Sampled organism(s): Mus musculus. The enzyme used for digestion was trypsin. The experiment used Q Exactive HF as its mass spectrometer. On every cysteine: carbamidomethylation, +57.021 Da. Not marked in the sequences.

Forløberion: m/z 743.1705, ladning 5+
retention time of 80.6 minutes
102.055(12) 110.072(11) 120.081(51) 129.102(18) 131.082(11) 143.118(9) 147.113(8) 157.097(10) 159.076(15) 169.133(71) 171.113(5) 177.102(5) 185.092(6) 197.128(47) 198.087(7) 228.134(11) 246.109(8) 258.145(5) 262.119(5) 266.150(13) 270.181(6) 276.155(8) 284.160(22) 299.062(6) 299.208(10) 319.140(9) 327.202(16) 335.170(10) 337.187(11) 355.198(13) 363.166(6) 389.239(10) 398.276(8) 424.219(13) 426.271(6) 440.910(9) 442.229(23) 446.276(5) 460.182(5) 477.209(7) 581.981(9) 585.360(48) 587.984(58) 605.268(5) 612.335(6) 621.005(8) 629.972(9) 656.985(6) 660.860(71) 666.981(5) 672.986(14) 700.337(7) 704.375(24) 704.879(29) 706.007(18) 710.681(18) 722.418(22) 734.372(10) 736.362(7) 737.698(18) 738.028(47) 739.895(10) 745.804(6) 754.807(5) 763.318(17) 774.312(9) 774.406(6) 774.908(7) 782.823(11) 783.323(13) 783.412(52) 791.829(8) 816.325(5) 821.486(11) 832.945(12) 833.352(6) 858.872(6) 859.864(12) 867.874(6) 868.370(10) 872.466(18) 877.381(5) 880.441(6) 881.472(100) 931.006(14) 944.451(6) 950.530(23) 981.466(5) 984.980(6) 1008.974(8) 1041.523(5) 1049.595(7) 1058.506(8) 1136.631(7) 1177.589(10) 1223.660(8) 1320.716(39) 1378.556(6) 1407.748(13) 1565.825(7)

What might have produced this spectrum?
#1 GTGFNQNNGTGSENFGLGVVPVSASPSSVEVHPVLEK, probability 0.99

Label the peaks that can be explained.
102.055 immonium E; 110.072 immonium H; 120.081 immonium F; 129.102 y1-H2O; 131.082 a2; 143.118 internal GL-CO; 147.113 y1; 157.097 internal GV; 159.076 b2; 169.133 internal VP-CO; 171.113 internal GL; 185.092 internal SP; 197.128 internal VP; 198.087 b3-H2O; 228.134 internal GLG; 246.109 internal TGS; 258.145 y2-H2O; 262.119 internal FN; 266.150 internal PVS-H2O; 270.181 internal LGV; 276.155 y2; 284.160 internal PVS; 319.140 internal GFN; 327.202 internal GLGV; 335.170 a4; 355.198 internal PVSA; 363.166 b4; 389.239 y3; 440.910 y12^3; 442.229 internal PVSAS; 460.182 b5-NH3; 477.209 b5; 585.360 y5; 587.984 y17^3; 605.268 b6; 612.335 y11^2; 621.005 y18^3; 660.860 y12^2; 704.375 y13^2; 704.879 y13^2 M+1; 722.418 y6; 739.895 y14^2; 774.406 y15-H2O^2; 774.908 y15-H2O^2 M+1; 783.412 y15^2; 816.325 b8-NH3; 821.486 y7; 832.945 y16^2; 833.352 b8; 872.466 y17-H2O^2; 881.472 y17^2; 931.006 y18^2; 950.530 y8; 1049.595 y9; 1136.631 y10; 1223.660 y11; 1320.716 y12; 1378.556 b14; 1407.748 y13; 1565.825 y15

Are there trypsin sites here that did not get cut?
Missed sites: 0.

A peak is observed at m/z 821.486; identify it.
The signal at m/z 821.486 is annotated y7: the last 7 residues (VHPVLEK), charge 1+.

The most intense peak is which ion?
m/z 881.472: y17^2, the last 17 residues (PVSASPSSVEVHPVLEK), charge 2+.